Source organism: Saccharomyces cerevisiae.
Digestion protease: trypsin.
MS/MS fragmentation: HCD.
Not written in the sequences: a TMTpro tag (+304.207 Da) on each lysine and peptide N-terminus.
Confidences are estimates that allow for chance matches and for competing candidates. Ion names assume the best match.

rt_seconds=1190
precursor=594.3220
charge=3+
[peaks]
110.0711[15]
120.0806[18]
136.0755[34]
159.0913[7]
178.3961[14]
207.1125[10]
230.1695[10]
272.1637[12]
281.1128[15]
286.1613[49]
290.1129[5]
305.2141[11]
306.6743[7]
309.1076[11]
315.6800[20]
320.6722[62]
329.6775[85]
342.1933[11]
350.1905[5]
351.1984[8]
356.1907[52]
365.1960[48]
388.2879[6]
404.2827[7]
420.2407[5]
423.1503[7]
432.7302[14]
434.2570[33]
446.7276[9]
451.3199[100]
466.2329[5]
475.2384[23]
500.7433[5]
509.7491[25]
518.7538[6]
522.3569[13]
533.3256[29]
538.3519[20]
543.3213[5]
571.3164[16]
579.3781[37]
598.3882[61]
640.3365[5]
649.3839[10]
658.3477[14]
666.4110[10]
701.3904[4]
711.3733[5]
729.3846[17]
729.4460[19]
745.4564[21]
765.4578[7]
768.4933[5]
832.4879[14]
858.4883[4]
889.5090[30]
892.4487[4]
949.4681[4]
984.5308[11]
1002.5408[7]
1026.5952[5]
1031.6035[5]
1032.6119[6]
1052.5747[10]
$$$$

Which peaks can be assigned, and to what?
y1 (451.3199), y2 (598.3882), y3 (745.4564), y4 (832.4879), y5 (889.5090), y6 (1052.5747), b1 (434.2570), b2 (571.3164), b2++ (286.1613), b3 (658.3477), b3++ (329.6775), b4 (729.3846), b4++ (365.1960), b5 (892.4487), b5++ (446.7276), b6 (949.4681), b6++ (475.2384), b7++ (518.7538), b3-H2O (640.3365), b3-H2O++ (320.6722), b4-H2O (711.3733), b4-H2O++ (356.1907), b6-H2O++ (466.2329), b7-H2O++ (509.7491), a2 (543.3213), a4 (701.3904), Imm-H (110.0711), Imm-F (120.0806), Imm-Y (136.0755), whole tag (305.2141)

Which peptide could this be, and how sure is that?
EHSAYGSFFK
Confidence in the match: 0.99

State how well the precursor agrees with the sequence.
The theoretical value, m/z 594.3220, yields a relative error of 0.0 ppm.

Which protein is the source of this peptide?
ATP-dependent RNA helicase DBP3 (DBP3, P20447), residues 500 to 509.

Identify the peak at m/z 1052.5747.
m/z 1052.5747 is labelled y6, which refers to the last 6 residues (YGSFFK), charge 1+.